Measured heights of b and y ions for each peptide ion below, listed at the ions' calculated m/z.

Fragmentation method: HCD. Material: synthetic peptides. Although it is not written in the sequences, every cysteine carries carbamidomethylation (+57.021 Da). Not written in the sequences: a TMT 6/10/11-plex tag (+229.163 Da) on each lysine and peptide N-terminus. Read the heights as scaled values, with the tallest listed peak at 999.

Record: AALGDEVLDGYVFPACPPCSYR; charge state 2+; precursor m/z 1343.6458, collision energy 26
Mz:175.119 | i:60 | id:y1
Mz:301.207 | i:140 | id:b1
Mz:338.182 | i:30 | id:y2
Mz:372.244 | i:130 | id:b2
Mz:425.214 | i:30 | id:y3
Mz:485.328 | i:230 | id:b3
Mz:542.350 | i:70 | id:b4
Mz:657.377 | i:500 | id:b5
Mz:682.298 | i:30 | id:y5
Mz:779.350 | i:679 | id:y6
Mz:786.419 | i:160 | id:b6
Mz:885.488 | i:270 | id:b7
Mz:939.381 | i:130 | id:y7
Mz:998.572 | i:180 | id:b8
Mz:1010.418 | i:30 | id:y8
Mz:1107.471 | i:819 | id:y9
Mz:1113.599 | i:999 | id:b9
Mz:1170.620 | i:70 | id:b10
Mz:1254.539 | i:320 | id:y10
Mz:1333.684 | i:170 | id:b11
Mz:1353.608 | i:150 | id:y11
Mz:1432.752 | i:280 | id:b12
Mz:1573.693 | i:420 | id:y13
Mz:1579.821 | i:270 | id:b13
Mz:1688.720 | i:50 | id:y14
Mz:1747.910 | i:20 | id:b15
Mz:1907.941 | i:50 | id:b16

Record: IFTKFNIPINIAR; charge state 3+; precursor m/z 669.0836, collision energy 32
Mz:175.119 | i:509 | id:y1
Mz:246.156 | i:30 | id:y2
Mz:343.254 | i:280 | id:b1
Mz:359.240 | i:40 | id:y3
Mz:474.818 | i:130 | id:b4++
Mz:490.323 | i:60 | id:b2
Mz:548.352 | i:130 | id:b5++
Mz:586.367 | i:50 | id:y5
Mz:605.373 | i:460 | id:b6++
Mz:661.915 | i:999 | id:b7++
Mz:683.420 | i:500 | id:y6
Mz:707.940 | i:50 | id:y10++
Mz:758.464 | i:100 | id:y11++
Mz:766.984 | i:100 | id:b9++
Mz:796.504 | i:70 | id:y7
Mz:824.005 | i:260 | id:b10++
Mz:831.998 | i:320 | id:y12++
Mz:880.547 | i:60 | id:b11++
Mz:910.547 | i:40 | id:y8
Mz:916.066 | i:120 | id:b12++
Mz:1057.615 | i:50 | id:y9

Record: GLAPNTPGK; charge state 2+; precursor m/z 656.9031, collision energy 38
Mz:287.192 | i:230 | id:b1
Mz:376.276 | i:150 | id:y1
Mz:400.276 | i:649 | id:b2
Mz:421.750 | i:30 | id:y6++
Mz:433.297 | i:50 | id:y2
Mz:457.269 | i:10 | id:y7++
Mz:471.313 | i:999 | id:b3
Mz:530.350 | i:889 | id:y3
Mz:568.366 | i:20 | id:b4
Mz:631.398 | i:190 | id:y4
Mz:682.409 | i:140 | id:b5
Mz:745.441 | i:70 | id:y5
Mz:783.456 | i:190 | id:b6
Mz:842.493 | i:749 | id:y6
Mz:913.530 | i:170 | id:y7
Mz:937.530 | i:20 | id:b8
Mz:1026.615 | i:30 | id:y8

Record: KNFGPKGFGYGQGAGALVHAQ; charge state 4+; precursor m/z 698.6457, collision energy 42
Mz:147.076 | i:260 | id:y1
Mz:218.114 | i:220 | id:y2
Mz:294.218 | i:140 | id:b1++
Mz:351.239 | i:90 | id:b2++
Mz:355.172 | i:559 | id:y3
Mz:424.773 | i:160 | id:b3++
Mz:453.284 | i:160 | id:b4++
Mz:453.962 | i:110 | id:b6+++
Mz:454.241 | i:50 | id:y4
Mz:472.969 | i:90 | id:b7+++
Mz:501.810 | i:60 | id:b5++
Mz:521.992 | i:150 | id:b8+++
Mz:540.999 | i:340 | id:b9+++
Mz:567.325 | i:40 | id:y5
Mz:587.428 | i:160 | id:b1
Mz:595.354 | i:210 | id:b10+++
Mz:614.361 | i:270 | id:b11+++
Mz:657.047 | i:549 | id:b12+++
Mz:676.054 | i:999 | id:b13+++
Mz:680.439 | i:90 | id:b6++
Mz:699.733 | i:529 | id:b14+++
Mz:701.471 | i:80 | id:b2
Mz:708.950 | i:80 | id:b7++
Mz:718.740 | i:979 | id:b15+++
Mz:742.419 | i:210 | id:b16+++
Mz:782.484 | i:100 | id:b8++
Mz:810.995 | i:120 | id:b9++
Mz:848.539 | i:60 | id:b3
Mz:892.527 | i:130 | id:b10++
Mz:905.561 | i:90 | id:b4
Mz:921.037 | i:150 | id:b11++
Mz:985.067 | i:120 | id:b12++
Mz:1013.578 | i:120 | id:b13++
Mz:1049.096 | i:80 | id:b14++
Mz:1077.607 | i:200 | id:b15++
Mz:1113.125 | i:100 | id:b16++

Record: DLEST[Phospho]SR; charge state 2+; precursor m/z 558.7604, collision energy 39
Mz:175.119 | i:999 | id:y1
Mz:262.151 | i:340 | id:y2
Mz:345.197 | i:470 | id:b1
Mz:458.281 | i:230 | id:b2
Mz:587.324 | i:649 | id:b3
Mz:674.356 | i:190 | id:b4

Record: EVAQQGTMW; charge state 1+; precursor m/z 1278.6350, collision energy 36
Mz:205.097 | i:40 | id:y1
Mz:336.138 | i:20 | id:y2
Mz:359.213 | i:999 | id:b1
Mz:458.281 | i:729 | id:b2
Mz:529.318 | i:719 | id:b3
Mz:657.377 | i:519 | id:b4
Mz:785.435 | i:240 | id:b5
Mz:842.457 | i:230 | id:b6
Mz:943.505 | i:130 | id:b7
Mz:1074.545 | i:30 | id:b8

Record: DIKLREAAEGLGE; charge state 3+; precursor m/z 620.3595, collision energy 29
Mz:148.060 | i:450 | id:y1
Mz:205.082 | i:999 | id:y2
Mz:318.166 | i:60 | id:y3
Mz:345.197 | i:160 | id:b1
Mz:375.187 | i:30 | id:y4
Mz:408.273 | i:20 | id:b3++
Mz:458.281 | i:20 | id:b2
Mz:464.815 | i:20 | id:b4++
Mz:504.230 | i:20 | id:y5
Mz:542.866 | i:30 | id:b5++
Mz:607.387 | i:90 | id:b6++
Mz:642.906 | i:50 | id:b7++
Mz:678.424 | i:80 | id:b8++
Mz:701.399 | i:20 | id:y11++
Mz:742.945 | i:200 | id:b9++
Mz:757.941 | i:150 | id:y12++
Mz:771.456 | i:689 | id:b10++
Mz:827.998 | i:500 | id:b11++
Mz:856.509 | i:240 | id:b12++